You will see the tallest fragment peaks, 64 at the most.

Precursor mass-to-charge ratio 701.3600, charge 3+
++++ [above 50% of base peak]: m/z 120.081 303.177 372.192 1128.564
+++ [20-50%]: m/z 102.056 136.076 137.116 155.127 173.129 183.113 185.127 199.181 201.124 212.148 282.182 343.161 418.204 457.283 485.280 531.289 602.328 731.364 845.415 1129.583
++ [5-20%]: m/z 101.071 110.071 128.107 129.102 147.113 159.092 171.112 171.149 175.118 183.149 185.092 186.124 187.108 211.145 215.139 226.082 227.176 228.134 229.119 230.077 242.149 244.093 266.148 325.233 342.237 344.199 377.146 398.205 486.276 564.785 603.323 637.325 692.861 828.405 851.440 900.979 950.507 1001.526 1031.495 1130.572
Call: [-17.0265]-QFLILNDFPSVNEAIDQR (99%)
Modified residues: cyclisation to pyroglutamate on the N-terminus | Molecular formula: C95H144N24O30 | Calculated monoisotopic mass: 2101.0480 Da | Error: +4.8 ppm | Matched intensity: 64% | Bond coverage: 10 of 17 | Species: Homo sapiens | Neutral mass: 2101.058 Da | Residues whose order the peaks leave open: Q1-L3, L5-F8, P9-V11
Matched peaks:
* 101.071 = imm. Q
* 102.056 = imm. E
* 120.081 = imm. F
* 175.118 = y1
* 185.092 = internal PS
* 185.127 = internal AI
* 187.108 = internal SV
* 199.181 = internal LI-CO
* 201.124 = internal ID-CO
* 226.082 = internal NE-H2O
* 227.176 = internal LI
* 228.134 = internal LN
* 229.119 = internal ID
* 230.077 = internal ND
* 244.093 = internal NE
* 266.148 = y4++
* 303.177 = y2
* 343.161 = internal LND
* 344.199 = a3
* 372.192 = b3
* 377.146 = internal NDF
* 398.205 = internal PSVN
* 418.204 = y3
* 457.283 = a4
* 485.280 = b4
* 531.289 = y4
* 564.785 = y10++
* 602.328 = y5
* 731.364 = y6
* 845.415 = y7
* 1128.564 = y10

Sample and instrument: Material from Homo sapiens was analysed. Enzyme: trypsin. How were the ions fragmented? By HCD.